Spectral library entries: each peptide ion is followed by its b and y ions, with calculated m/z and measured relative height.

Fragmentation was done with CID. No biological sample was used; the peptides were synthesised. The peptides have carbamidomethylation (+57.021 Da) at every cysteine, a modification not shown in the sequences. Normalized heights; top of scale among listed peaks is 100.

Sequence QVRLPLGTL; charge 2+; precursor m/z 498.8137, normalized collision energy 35
{228.13, 4} (b2)
{233.15, 9} (y2)
{249.16, 1} (b4++)
{290.17, 10} (y3)
{354.23, 1} (b6++)
{382.74, 1} (b7++)
{384.24, 9} (b3)
{385.25, 4} (y7++)
{403.26, 2} (y4)
{433.27, 100} (b8++)
{434.78, 1} (y8++)
{594.37, 1} (b5)
{613.39, 5} (y6)
{707.46, 18} (b6)
{764.48, 12} (b7)
{769.49, 17} (y7)
{865.53, 8} (b8)
{868.56, 1} (y8)

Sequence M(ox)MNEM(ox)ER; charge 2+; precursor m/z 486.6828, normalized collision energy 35
{175.12, 16} (y1)
{279.08, 28} (b2)
{304.16, 18} (y2)
{393.13, 5} (b3)
{413.17, 13} (y6++)
{451.20, 27} (y3)
{522.17, 17} (b4)
{580.24, 30} (y4)
{669.20, 3} (b5)
{694.28, 100} (y5)
{798.25, 9} (b6)
{825.32, 15} (y6)

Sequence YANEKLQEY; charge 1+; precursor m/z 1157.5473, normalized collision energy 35
{349.15, 2} (b3)
{439.18, 1} (y3)
{478.19, 16} (b4)
{552.27, 1} (y4)
{606.29, 17} (b5)
{680.36, 13} (y5)
{719.37, 61} (b6)
{809.40, 6} (y6)
{847.43, 51} (b7)
{923.45, 15} (y7)
{976.47, 100} (b8)
{994.48, 4} (y8)

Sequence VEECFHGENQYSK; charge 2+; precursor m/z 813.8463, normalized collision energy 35
{229.12, 1} (b2)
{234.14, 4} (y2)
{358.16, 4} (b3)
{397.21, 18} (y3)
{413.19, 1} (y7++)
{430.17, 1} (b7++)
{481.72, 11} (y8++)
{518.19, 8} (b4)
{525.27, 7} (y4)
{551.72, 2} (b9++)
{555.25, 2} (y9++)
{615.75, 7} (b10++)
{635.27, 42} (y10++)
{639.31, 38} (y5)
{665.26, 8} (b5)
{697.28, 3} (b11++)
{699.79, 73} (y11++)
{740.79, 5} (b12++)
{764.31, 19} (y12++)
{768.35, 24} (y6)
{802.32, 51} (b6)
{825.37, 98} (y7)
{859.34, 12} (b7)
{962.43, 100} (y8)
{988.38, 33} (b8)
{1102.43, 16} (b9)
{1109.50, 40} (y9)
{1230.48, 31} (b10)
{1269.53, 14} (y10)
{1393.55, 36} (b11)
{1398.57, 11} (y11)
{1480.58, 12} (b12)
{1527.62, 1} (y12)

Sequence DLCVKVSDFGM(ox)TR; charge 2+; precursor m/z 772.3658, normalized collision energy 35
{229.12, 2} (b2)
{276.17, 1} (y2)
{358.19, 1} (b6++)
{389.15, 33} (b3)
{415.18, 1} (y7++)
{423.20, 1} (y3)
{459.22, 1} (b8++)
{464.71, 1} (y8++)
{480.22, 7} (y4)
{488.22, 16} (b4)
{528.76, 6} (y9++)
{532.76, 1} (b9++)
{561.27, 1} (b10++)
{578.29, 8} (y10++)
{616.31, 4} (b5)
{627.29, 85} (y5)
{685.31, 1} (b12++)
{715.38, 100} (b6)
{742.32, 19} (y6)
{802.41, 10} (b7)
{829.35, 76} (y7)
{917.44, 59} (b8)
{928.42, 75} (y8)
{1056.51, 50} (y9)
{1064.51, 3} (b9)
{1121.53, 1} (b10)
{1155.58, 14} (y10)
{1268.56, 1} (b11)
{1315.61, 2} (y11)
{1369.61, 1} (b12)
{1428.70, 1} (y12)